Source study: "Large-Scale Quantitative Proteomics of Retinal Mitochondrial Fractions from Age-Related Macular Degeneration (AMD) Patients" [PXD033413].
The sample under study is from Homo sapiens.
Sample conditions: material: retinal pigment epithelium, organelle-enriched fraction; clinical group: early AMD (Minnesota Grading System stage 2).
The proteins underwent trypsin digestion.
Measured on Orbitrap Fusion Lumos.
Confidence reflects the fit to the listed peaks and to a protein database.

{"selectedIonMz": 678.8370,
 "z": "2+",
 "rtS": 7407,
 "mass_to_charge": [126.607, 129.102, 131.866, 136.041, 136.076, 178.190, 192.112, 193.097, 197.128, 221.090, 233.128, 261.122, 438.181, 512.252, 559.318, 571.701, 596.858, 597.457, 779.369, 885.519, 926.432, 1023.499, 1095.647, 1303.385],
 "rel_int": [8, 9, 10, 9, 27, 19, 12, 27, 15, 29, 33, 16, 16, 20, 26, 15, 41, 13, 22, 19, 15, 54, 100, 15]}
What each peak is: 129.102 (y1-H2O), 136.076 (Y immonium), 193.097 (a2), 221.090 (b2), 261.122 (y2-NH3), 438.181 (y3), 512.252 (y8^2), 779.369 (y6), 926.432 (y7), 1023.499 (y8)
Likeliest peptide: GYLPFVEIC[Carbamidomethyl]MK (almost certain)
PTMs: carbamidomethylation on C9; Chemical formula: C63H97N13O16S2; Calculated mass: 1355.6618 Da; Precursor mass error: -1.7 ppm; Intensity explained: 41%; Bond coverage: 5 of 10; Protein: Vacuolar protein sorting-associated protein 16 homolog (VPS16, Q9H269); Precursor neutral mass: 1355.659 Da; Peptide ends: one end was not made by the enzyme; Residues the ladder does not order: G1-Y2, V6-I8, C9-K11